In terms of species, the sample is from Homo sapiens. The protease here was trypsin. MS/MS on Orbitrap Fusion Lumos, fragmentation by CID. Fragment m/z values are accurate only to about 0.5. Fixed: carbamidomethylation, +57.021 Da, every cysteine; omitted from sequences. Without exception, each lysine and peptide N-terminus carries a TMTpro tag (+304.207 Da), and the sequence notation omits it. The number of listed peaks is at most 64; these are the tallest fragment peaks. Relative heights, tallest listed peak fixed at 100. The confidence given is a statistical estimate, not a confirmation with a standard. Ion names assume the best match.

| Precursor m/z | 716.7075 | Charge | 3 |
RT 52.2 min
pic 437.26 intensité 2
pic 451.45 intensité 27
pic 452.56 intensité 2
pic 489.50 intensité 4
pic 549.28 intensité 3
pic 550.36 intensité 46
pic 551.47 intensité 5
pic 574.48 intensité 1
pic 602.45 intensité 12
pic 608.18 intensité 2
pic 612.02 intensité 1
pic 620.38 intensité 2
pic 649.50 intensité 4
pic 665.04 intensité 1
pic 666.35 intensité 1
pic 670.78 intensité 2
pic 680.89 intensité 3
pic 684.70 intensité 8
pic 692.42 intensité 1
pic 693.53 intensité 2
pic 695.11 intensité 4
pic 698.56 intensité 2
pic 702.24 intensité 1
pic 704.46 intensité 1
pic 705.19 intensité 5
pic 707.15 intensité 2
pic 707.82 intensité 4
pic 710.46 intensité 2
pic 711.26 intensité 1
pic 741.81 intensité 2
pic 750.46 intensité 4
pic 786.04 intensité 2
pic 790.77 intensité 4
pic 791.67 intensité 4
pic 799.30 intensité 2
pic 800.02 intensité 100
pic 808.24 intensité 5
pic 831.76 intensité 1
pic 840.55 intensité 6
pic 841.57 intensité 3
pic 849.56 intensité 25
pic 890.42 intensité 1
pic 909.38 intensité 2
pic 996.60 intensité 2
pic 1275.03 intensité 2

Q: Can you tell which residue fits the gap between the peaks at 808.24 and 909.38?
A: The spacing of 101.14 matches threonine (T), whose residue mass is 101.05.

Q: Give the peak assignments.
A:
451.45,y1 +K
550.36,y2 +V
649.50,y3 +V
608.18,b3 +DTS
695.11,b4 +S
808.24,b5 +I
909.38,b6 +T
750.46,b12(2+)
800.02,b13(2+) +V
849.56,b14(2+) +V
790.77,b13-H2O(2+)
840.55,b14-H2O(2+)
452.56,y1+i
551.47,y2+i

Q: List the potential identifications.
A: DTSSITSCGDGNVVK (high, 99%)

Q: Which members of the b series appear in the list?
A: b3, b4, b5, b6, b12, b13 and b14.

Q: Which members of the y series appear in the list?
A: y1, y2 and y3.